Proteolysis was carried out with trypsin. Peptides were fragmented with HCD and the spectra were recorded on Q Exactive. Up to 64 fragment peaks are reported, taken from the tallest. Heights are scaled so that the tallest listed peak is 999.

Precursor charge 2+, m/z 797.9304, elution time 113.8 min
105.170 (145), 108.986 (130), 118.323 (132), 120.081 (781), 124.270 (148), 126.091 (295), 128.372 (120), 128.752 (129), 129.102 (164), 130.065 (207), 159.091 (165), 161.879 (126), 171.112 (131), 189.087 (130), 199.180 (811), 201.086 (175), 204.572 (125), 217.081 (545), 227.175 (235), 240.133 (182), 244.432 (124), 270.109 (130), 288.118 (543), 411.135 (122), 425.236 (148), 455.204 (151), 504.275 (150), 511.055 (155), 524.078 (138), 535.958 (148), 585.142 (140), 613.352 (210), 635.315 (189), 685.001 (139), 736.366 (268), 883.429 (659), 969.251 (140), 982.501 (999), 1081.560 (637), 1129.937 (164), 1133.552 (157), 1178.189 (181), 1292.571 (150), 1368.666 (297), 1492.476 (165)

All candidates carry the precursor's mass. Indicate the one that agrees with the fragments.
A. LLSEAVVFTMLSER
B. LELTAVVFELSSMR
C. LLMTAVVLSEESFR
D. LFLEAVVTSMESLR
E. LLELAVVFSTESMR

Answer: A (LLSEAVVFTMLSER). Counting the matched b and y ions gives 9 for A, 0 for B, 2 for C, 2 for D and 2 for E.

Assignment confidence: 0.99
Assignments:
- 120.081: imm(F)
- 171.112: internal AV
- 189.087: internal SE-CO
- 199.180: a2
- 201.086: internal EA
- 217.081: internal SE
- 227.175: b2
- 270.109: internal SEA-H2O
- 288.118: internal SEA
- 425.236: b4-H2O
- 504.275: y4
- 613.352: b6
- 635.315: y5
- 736.366: y6
- 883.429: y7
- 982.501: y8
- 1081.560: y9
- 1368.666: y12